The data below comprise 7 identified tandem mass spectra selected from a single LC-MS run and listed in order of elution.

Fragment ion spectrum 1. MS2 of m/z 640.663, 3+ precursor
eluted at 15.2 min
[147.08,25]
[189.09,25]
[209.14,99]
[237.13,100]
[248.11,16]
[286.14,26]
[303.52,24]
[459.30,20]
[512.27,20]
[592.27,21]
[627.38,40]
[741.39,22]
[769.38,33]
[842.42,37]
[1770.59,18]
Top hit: HVSDDMKTHKNPALKAQ (confidence 0.90)
PTMs: none
Intensity explained: 65%
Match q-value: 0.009
Source protein: Adenylyl cyclase-associated protein 1 (CAP1, Q01518)
What each peak is: y1 147.08 | a2 209.14 | b2 237.13 | y4 459.30 | y6 627.38 | y13++ 741.39 | y15++ 842.42

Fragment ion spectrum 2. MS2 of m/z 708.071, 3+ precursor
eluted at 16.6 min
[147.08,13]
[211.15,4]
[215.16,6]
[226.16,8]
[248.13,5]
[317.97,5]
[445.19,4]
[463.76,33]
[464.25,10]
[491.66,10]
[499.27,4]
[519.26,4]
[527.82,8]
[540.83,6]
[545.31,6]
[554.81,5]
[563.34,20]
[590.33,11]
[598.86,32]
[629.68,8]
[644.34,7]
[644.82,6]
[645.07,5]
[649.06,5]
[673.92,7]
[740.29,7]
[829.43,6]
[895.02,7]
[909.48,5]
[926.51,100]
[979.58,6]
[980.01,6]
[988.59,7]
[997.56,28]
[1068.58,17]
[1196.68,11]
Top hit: KPKKPLTSSSAAPQRPISTQ (confidence 0.90)
PTMs: none
Intensity explained: 72%
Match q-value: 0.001
Source protein: Microtubule-associated protein RP/EB family member 1 (MAPRE1, Q15691)
What each peak is: y1 147.08 | int(PL) 211.15 | b2 226.16 | y2 248.13 | y8++ 463.76 | y9++ 499.27 | b10++ 527.82 | b11-NH3++ 554.81 | b11++ 563.34 | b12-NH3++ 590.33 | b12++ 598.86 | y8-NH3 909.48 | y8 926.51 | b19-H2O++ 979.58 | y9 997.56 | y10 1068.58 | b12 1196.68

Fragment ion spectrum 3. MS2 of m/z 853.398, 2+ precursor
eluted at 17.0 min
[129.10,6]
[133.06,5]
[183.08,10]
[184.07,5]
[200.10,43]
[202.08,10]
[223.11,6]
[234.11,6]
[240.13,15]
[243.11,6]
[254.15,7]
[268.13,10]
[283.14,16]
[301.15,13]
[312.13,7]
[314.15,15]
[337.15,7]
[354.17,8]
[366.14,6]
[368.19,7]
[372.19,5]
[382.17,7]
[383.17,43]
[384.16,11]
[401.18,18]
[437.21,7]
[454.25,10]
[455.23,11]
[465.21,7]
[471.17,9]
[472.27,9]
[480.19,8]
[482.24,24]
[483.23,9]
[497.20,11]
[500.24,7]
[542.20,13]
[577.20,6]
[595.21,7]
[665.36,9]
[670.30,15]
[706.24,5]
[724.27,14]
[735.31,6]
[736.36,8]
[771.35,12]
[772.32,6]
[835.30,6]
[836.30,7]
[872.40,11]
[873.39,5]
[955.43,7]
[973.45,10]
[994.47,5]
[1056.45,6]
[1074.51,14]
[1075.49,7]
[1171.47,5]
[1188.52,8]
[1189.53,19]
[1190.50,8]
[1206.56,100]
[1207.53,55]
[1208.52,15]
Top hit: AQNSVPDEEAKTTTTN (confidence 0.99)
PTMs: none
Intensity explained: 43%
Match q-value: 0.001
Source protein: Caldesmon (CALD1, Q05682)
What each peak is: y1 133.06 | b2-NH3 183.08 | b2 200.10 | y2 234.11 | int(NSV-H2O) 283.14 | int(NSV) 301.15 | b3 314.15 | b4-H2O 383.17 | b4 401.18 | int(PDEE) 471.17 | b5-H2O 482.24 | int(PDEEAK) 670.30 | y9 994.47 | y11-NH3 1189.53 | y11 1206.56

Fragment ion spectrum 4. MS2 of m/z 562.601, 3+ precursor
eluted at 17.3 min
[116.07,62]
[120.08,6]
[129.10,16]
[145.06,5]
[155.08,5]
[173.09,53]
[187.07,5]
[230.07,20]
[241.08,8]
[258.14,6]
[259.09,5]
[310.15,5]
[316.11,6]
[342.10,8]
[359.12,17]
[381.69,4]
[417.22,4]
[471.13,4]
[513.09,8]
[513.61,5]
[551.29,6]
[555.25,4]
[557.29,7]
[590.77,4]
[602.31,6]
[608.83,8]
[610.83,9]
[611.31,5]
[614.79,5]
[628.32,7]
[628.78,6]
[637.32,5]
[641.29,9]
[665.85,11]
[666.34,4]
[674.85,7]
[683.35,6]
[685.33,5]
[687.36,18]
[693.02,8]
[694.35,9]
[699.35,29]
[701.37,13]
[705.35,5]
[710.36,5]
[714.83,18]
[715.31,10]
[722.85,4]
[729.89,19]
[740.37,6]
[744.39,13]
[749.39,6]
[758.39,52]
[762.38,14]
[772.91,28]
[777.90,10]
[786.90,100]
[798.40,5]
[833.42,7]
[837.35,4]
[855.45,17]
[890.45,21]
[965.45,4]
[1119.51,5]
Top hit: SGIFTNTKESSSHHPG (confidence 0.90)
PTMs: none
Intensity explained: 15%
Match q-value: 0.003
Source protein: Fibrinogen alpha chain (FGA, P02671)
What each peak is: imm F 120.08 | b2 145.06 | y2-H2O 155.08 | y2 173.09 | b3 258.14 | y3 310.15 | y11++ 590.77 | y12++ 641.29 | y13++ 714.83 | y8 837.35 | y9 965.45

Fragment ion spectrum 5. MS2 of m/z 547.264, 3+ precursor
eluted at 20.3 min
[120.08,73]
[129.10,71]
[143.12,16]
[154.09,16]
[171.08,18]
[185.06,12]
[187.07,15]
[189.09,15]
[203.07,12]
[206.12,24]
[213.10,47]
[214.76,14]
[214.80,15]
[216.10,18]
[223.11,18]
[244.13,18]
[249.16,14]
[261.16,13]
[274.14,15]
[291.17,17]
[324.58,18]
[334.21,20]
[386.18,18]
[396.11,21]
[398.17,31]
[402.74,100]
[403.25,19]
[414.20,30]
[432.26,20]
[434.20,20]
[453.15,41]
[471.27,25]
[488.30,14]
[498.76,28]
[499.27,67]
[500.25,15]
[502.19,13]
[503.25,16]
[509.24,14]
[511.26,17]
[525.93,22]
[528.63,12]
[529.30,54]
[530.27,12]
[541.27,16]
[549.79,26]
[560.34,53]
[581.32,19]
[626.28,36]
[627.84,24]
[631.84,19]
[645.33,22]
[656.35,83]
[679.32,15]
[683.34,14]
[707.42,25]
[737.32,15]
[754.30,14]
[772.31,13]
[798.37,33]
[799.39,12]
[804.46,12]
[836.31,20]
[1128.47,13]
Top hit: DDM[Oxidation]TKNDPFKARVS (confidence 0.90)
PTMs: oxidation on M3
Intensity explained: 25%
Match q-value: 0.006
Source protein: Zyxin (ZYX, Q15942)
What each peak is: imm F 120.08 | a2 203.07 | y7++ 402.74 | y4 432.26 | precursor-CH4SO+++ 525.93 | precursor-H2O+++ 541.27 | y5 560.34 | y10++ 581.32 | y11++ 631.84 | y6 707.42 | b7-CH4SO 772.31 | y7 804.46 | b7 836.31

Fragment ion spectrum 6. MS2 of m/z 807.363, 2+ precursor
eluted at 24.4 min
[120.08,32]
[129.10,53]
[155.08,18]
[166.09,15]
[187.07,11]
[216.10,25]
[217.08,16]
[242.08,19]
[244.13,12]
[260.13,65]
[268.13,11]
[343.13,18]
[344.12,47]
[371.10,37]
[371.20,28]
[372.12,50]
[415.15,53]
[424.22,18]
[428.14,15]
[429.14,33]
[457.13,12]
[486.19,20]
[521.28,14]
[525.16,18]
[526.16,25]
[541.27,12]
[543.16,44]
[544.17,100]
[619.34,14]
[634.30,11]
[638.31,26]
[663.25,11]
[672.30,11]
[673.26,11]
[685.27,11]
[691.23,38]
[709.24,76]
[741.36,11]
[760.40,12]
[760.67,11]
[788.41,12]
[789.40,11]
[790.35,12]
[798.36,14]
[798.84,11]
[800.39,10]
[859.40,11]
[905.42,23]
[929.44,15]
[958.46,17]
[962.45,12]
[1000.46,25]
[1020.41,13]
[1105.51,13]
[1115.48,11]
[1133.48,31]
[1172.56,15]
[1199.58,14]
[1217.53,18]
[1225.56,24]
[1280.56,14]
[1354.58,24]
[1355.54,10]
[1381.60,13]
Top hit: [Acetyl]-GEDAAQAEKFQHPGS (confidence 0.99)
PTMs: acetylation on the N-terminus
Intensity explained: 22%
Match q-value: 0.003
Source protein: Caveolae-associated protein 2 (CAVIN2, O95810)
What each peak is: imm F 120.08 | y3 260.13 | b4 415.15 | b5 486.19 | y6 672.30 | b7 685.27 | precursor-H2O++ 798.36 | precursor-NH3++ 798.84 | y7 800.39 | y8 929.44 | y9 1000.46 | y11 1199.58 | b11 1217.53 | b12 1354.58

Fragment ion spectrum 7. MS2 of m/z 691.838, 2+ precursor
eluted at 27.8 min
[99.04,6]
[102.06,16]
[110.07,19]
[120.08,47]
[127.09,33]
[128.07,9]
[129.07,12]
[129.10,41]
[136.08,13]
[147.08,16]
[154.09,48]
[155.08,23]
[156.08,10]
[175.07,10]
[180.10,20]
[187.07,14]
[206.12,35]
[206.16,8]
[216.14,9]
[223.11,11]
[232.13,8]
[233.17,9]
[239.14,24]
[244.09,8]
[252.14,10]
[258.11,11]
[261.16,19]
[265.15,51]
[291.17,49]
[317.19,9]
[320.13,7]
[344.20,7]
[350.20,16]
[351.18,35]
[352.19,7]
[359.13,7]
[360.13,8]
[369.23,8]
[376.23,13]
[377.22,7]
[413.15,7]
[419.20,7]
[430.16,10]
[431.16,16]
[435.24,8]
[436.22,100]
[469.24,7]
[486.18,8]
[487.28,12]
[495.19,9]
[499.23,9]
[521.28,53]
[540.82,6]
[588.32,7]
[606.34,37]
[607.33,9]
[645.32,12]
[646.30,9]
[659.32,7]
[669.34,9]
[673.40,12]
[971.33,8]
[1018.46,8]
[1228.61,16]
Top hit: GPPLDAYSIQGQH (confidence 0.90)
PTMs: none
Intensity explained: 13%
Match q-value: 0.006
Source protein: Poly(rC)-binding protein 1 (PCBP1, Q15365)
What each peak is: imm H 110.07 | a2 127.09 | imm Y 136.08 | b2 155.08 | y1 156.08 | b3 252.14 | y6 669.34 | y9 1018.46 | y11 1228.61

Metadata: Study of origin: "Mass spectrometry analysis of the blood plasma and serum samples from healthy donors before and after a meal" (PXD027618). The sample derives from Homo sapiens. Experimental condition: material: blood serum; clinical group: healthy; extract: endogenous peptides (below 10 kDa ultrafiltrate, C18 desalted). No protease step here; the peptides were measured undigested. Data were collected on Q Exactive HF.